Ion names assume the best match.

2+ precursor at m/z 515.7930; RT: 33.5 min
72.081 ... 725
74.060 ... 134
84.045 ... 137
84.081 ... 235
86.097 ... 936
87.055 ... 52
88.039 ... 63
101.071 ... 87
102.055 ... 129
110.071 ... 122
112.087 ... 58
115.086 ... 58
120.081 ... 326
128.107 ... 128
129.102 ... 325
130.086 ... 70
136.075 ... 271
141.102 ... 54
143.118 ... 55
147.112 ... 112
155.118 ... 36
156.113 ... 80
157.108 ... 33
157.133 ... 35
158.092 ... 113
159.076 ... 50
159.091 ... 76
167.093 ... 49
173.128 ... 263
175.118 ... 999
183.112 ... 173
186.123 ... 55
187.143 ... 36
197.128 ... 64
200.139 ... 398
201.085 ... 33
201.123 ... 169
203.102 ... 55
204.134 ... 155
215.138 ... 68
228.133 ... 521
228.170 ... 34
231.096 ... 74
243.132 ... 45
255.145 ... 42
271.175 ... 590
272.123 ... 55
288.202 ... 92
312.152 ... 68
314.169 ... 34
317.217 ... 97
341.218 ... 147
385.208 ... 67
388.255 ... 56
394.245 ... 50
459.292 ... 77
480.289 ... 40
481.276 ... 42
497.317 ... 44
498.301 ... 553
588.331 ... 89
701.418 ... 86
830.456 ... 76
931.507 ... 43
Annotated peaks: immonium V = 72.08, immonium T = 74.06, immonium E-H2O = 84.05, immonium K-NH3 = 84.08, immonium L/I = 86.10, immonium E = 102.06, y1-H2O = 129.10, y1-NH3 = 130.09, y1 = 147.11, a2 = 173.13, b2-H2O = 183.11, y2-H2O = 186.12, b2 = 201.12, y2 = 204.13, int. EAA = 272.12, b3-H2O = 312.15, int. IEA = 314.17, y3 = 317.22, int. IEAA = 385.21, y4 = 388.26, y5 = 459.29, y6 = 588.33, y7 = 701.42, y8 = 830.46, y9 = 931.51
Proposed peptide: VTEIEAAIGK
Reliability: 0.99
PTMs: none | Chemical formula: C45H79N11O16 | Theoretical neutral mass: 1029.5706 Da | Precursor mass error: +0.8 ppm | Intensity explained: 43% | Observed mass: 1029.571 Da

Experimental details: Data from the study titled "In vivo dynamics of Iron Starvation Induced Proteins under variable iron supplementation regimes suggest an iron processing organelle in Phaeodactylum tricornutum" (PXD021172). Sample species: Phaeodactylum tricornutum. Sample details: material: cells. The digest was prepared with trypsin. Instrument of acquisition: Q Exactive Plus.